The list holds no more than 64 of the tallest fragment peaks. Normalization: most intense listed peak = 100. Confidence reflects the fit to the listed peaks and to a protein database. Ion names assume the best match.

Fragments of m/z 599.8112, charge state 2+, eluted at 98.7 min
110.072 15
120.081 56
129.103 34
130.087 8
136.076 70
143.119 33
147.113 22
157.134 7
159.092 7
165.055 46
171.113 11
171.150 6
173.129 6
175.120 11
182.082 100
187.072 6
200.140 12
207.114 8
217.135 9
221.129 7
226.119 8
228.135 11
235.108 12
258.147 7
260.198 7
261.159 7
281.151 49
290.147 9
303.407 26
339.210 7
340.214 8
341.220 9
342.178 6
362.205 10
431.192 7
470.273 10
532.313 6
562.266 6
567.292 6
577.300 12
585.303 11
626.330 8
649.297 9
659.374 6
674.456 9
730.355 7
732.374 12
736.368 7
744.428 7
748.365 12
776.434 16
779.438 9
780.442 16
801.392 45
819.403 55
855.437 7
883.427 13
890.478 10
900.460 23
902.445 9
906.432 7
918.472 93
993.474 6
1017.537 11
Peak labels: 182.082 -> y1 +Y | 281.151 -> y2 +V | 171.113 -> b2 +GL | 228.135 -> b3 +G | 342.178 -> b4 +N | 470.273 -> b5 +K | 585.303 -> b6 +D | 732.374 -> b7 +F | 819.403 -> b8 +S | 918.472 -> b9 +V | 1017.537 -> b10 +V | 567.292 -> b6-H2O | 801.392 -> b8-H2O | 900.460 -> b9-H2O | 143.119 -> a2 | 200.140 -> a3 | 890.478 -> a9 | 207.114 -> FS-CO internal | 235.108 -> FS internal | 120.081 -> imm(F) | 136.076 -> imm(Y)
Proposed peptide: GLGNKDFSVVY
Certainty: high
Modifications: none
Monoisotopic mass: 1197.6030 Da
Mass error: +4.1 ppm
Neutral mass: 1197.608 Da

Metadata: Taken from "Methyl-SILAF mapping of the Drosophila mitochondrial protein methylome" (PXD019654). This one is from Drosophila melanogaster. Larvae grown on holidic food with light or isotope-labelled serine; total larval proteins reduced, alkylated, trypsin-digested, desalted on C18; LC-MS/MS on Q Exactive HF. Protease for the digest: trypsin. How were the ions fragmented? By HCD.